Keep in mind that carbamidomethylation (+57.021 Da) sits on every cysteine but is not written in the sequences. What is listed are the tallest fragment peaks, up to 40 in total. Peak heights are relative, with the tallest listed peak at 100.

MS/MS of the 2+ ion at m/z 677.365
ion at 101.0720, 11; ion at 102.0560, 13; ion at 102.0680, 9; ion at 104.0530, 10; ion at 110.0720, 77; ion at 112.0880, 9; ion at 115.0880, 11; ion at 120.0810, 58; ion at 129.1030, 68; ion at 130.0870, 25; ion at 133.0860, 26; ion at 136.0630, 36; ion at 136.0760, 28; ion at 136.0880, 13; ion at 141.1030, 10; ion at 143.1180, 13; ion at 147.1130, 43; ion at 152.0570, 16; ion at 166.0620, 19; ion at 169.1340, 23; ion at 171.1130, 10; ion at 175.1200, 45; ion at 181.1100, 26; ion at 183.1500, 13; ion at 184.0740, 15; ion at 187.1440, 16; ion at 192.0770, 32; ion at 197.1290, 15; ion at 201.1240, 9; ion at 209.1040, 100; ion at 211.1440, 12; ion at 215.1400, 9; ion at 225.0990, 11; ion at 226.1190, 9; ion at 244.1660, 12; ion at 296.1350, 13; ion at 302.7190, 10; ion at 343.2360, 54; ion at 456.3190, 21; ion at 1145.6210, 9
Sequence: AHSSMVGIDLPVK - fairly confident, 90%
Mods: none
Elemental formula: C59H100N16O18S
Explained intensity: 47%
Protein's organism: Neurospora crassa
Order taken from the database: A1-H2, S4-D9, P11-V12
Fragment ions: b_2 at 209.10; immonium H at 110.07; y_1-H2O at 129.10; y_3 at 343.24; y_1 at 147.11; a_2 at 181.11; y_1-NH3 at 130.09; y_4 at 456.32; b_3 at 296.14; immonium M at 104.05; y_11 at 1145.62

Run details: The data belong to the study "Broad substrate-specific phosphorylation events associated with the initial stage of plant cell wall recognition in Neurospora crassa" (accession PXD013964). The sample is from Neurospora crassa. The sample: strain: FGSC 2489; genotype: wild type; medium: Vogel's salts, pre-grown on 2% sucrose; treatment: cellobiose; dose: 0.5%; time: 2 minute; extract: IMAC phosphopeptide enrichment. The protease here was trypsin. The instrument used was Q Exactive.